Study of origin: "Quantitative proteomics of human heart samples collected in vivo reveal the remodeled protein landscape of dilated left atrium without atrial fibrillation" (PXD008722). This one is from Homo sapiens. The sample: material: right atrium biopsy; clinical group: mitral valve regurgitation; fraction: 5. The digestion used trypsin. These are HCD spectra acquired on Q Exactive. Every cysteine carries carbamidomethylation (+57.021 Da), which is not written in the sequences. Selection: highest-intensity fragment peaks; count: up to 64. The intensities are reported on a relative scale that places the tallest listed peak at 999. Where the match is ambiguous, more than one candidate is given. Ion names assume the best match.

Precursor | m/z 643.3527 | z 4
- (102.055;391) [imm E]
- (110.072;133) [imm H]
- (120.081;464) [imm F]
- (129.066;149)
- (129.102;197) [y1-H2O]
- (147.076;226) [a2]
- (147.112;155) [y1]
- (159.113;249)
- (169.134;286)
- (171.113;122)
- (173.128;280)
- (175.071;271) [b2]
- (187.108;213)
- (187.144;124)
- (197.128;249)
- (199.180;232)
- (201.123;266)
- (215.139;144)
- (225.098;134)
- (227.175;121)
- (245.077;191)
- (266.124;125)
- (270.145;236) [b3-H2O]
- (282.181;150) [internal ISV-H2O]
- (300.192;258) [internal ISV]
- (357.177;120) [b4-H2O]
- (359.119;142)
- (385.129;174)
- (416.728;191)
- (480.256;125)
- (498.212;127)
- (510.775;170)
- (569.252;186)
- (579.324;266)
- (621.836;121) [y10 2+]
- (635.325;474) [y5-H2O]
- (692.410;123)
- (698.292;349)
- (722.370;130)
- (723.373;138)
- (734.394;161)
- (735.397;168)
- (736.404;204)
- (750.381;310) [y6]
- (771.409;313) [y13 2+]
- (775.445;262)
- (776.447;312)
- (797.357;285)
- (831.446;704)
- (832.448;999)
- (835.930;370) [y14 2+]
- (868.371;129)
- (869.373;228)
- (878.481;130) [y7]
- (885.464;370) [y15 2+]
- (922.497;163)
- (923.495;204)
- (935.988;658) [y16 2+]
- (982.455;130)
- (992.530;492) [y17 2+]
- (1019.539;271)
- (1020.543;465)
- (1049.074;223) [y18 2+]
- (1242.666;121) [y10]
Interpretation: SSISVILTVEAVEHQVKPMFVEK
P(correct): 99%
Other contenders: none
Elemental formula: C116H192N28O35S
Calculated mass: 2569.3826 Da
Precursor mass error: -0.3 ppm
Intensity explained: 39%
Cleavages seen: 11 of 22
Organism: Homo sapiens
Measured neutral mass: 2569.382 Da